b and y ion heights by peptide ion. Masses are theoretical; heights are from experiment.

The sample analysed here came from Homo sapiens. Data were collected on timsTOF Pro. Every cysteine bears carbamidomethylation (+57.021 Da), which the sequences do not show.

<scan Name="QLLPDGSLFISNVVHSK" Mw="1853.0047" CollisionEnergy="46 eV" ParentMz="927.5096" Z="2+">
<Mz>242.150 355.234 371.204 470.272 569.341 683.383 770.416 883.500 1030.568 1143.652 1230.684 1287.706 1499.785</Mz>
<int>65 74 34 63 65 28 100 69 10 8 29 30 95</int>
<label>"b2" "b3" "y3" "y4" "y5" "y6" "y7" "y8" "y9" "y10" "y11" "y12" "y14"</label>
</scan>

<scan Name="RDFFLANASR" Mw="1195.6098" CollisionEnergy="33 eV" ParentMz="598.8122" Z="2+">
<Mz>333.188 419.204 518.268 566.272 631.352 679.356 750.393 778.421 864.436 925.489 935.473 1022.505 1040.516</Mz>
<int>39 31 52 33 22 33 100 53 22 63 21 45 35</int>
<label>"y3" "b3" "y5" "b4" "y6" "b5" "b6" "y7" "b7" "y8" "b8" "b9" "y9"</label>
</scan>

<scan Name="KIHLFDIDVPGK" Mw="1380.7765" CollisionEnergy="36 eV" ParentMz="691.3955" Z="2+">
<Mz>301.187 379.245 400.255 639.398 743.393 754.425 867.509 890.462 982.536 1003.546 1081.604 1140.605</Mz>
<int>53 60 74 77 44 100 47 88 51 63 58 77</int>
<label>"y3" "b3" "y4" "b5" "y7" "b6" "b7" "y8" "b8" "y9" "b9" "y10"</label>
</scan>

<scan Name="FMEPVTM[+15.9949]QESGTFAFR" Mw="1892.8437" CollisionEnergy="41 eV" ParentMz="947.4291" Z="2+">
<Mz>279.116 322.187 408.159 505.212 540.293 604.280 641.341 698.362 705.328 785.394 914.437 1042.495 1109.464 1189.531 1486.699 1615.742</Mz>
<int>92 100 52 37 55 60 44 46 5 38 48 36 6 19 16 35</int>
<label>"b2" "y2" "b3" "b4" "y4" "b5" "y5" "y6" "b6" "y7" "y8" "y9" "b9" "y10" "y13" "y14"</label>
</scan>

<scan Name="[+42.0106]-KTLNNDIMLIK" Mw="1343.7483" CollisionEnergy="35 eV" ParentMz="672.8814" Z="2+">
<Mz>260.197 373.281 504.321 617.405 732.432 846.475 972.482</Mz>
<int>73 100 44 88 42 49 44</int>
<label>"y2" "y3" "y4" "y5" "y6" "y7" "b8"</label>
</scan>

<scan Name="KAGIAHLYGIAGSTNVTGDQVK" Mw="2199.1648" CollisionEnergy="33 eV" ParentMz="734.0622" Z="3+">
<Mz>456.259 512.801 546.288 548.319 578.341 620.346 647.336 691.425 727.891 746.404 755.381 777.425 854.488 856.460 860.447 911.510 915.971 961.495 1024.594 1048.527 1095.631 1105.548 1152.652 1176.585 1289.670 1340.732</Mz>
<int>69 100 98 48 72 87 87 55 88 64 56 92 18 43 83 31 58 80 48 34 38 78 26 58 52 81</int>
<label>"b9 2+" "b10 2+" "y5" "b11 2+" "b6" "b13 2+" "y6" "b7" "b15 2+" "y7" "y15 2+" "b16 2+" "b8" "b18 2+" "y8" "b9" "y18 2+" "y9" "b10" "y10" "b11" "y11" "b12" "y12" "y13" "b14"</label>
</scan>

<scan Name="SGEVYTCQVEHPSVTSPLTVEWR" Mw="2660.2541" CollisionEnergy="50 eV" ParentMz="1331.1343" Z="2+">
<Mz>490.241 987.526 1088.573 1290.542 1371.727 1637.828 1674.743</Mz>
<int>74 86 100 82 85 92 56</int>
<label>"y3" "y8" "y9" "b11" "y12" "y14" "b15"</label>
</scan>

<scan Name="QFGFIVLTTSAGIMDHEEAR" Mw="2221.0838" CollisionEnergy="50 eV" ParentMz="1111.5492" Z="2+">
<Mz>246.156 276.134 333.156 375.199 480.224 504.241 593.308 641.300 692.377 756.327 805.461 887.368 906.508 1000.452 1057.473 1128.510 1215.542 1222.647 1316.590 1417.638 1530.722 1629.790</Mz>
<int>74 63 32 55 63 52 95 54 52 56 47 68 6 59 100 55 25 15 22 30 35 24</int>
<label>"y2" "b2" "b3" "y3" "b4" "y4" "b5" "y5" "b6" "y6" "b7" "y7" "b8" "y8" "y9" "y10" "y11" "b12" "y12" "y13" "y14" "y15"</label>
</scan>

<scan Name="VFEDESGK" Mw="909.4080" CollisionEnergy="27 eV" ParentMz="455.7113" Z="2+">
<Mz>291.166 420.209 535.236 664.278 811.347</Mz>
<int>59 100 71 78 86</int>
<label>"y3" "y4" "y5" "y6" "y7"</label>
</scan>

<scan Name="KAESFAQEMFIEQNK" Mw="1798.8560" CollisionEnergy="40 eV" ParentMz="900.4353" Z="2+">
<Mz>518.257 563.282 631.341 634.320 778.409 891.421 909.450 1022.461 1166.551 1169.530 1237.588</Mz>
<int>100 38 60 68 52 49 44 54 51 99 15</int>
<label>"y4" "b5" "y5" "b6" "y6" "b8" "y7" "b9" "y9" "b10" "y10"</label>
</scan>

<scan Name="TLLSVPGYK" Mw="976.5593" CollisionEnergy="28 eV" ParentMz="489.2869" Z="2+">
<Mz>310.176 464.250 563.319 650.351 763.435 876.519</Mz>
<int>15 100 8 26 37 25</int>
<label>"y2" "y4" "y5" "y6" "y7" "y8"</label>
</scan>

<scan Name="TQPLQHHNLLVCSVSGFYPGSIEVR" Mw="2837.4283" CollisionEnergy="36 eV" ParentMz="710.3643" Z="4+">
<Mz>230.114 274.187 379.214 403.230 440.250 460.745 478.738 516.314 535.281 568.309 591.823 603.346 606.306 641.357 655.841 660.367 699.357 705.368 721.372 757.420 764.888 814.422 842.427 857.938 885.448 886.449 920.484 956.470 959.983 1041.515 1067.541 1067.552 1069.554 1124.573 1182.638 1211.605 1281.706 1332.666 1397.706 1441.737</Mz>
<int>35 14 39 34 9 15 13 20 60 10 46 54 16 24 1 100 15 6 38 69 30 30 9 19 8 29 29 17 18 15 19 16 22 16 10 15 6 3 15 14</int>
<label>"b2" "y2" "y7 2+" "y3" "b4" "y8 2+" "b8 2+" "y4" "b9 2+" "b5" "b10 2+" "y5" "y11 2+" "b11 2+" "y12 2+" "y6" "y13 2+" "b6" "b12 2+" "y7" "b13 2+" "b14 2+" "b7" "b15 2+" "y16 2+" "b16 2+" "y8" "b8" "b17 2+" "b18 2+" "y19 2+" "y9" "b9" "y10" "b10" "y11" "b11" "b24 2+" "y13" "b12"</label>
</scan>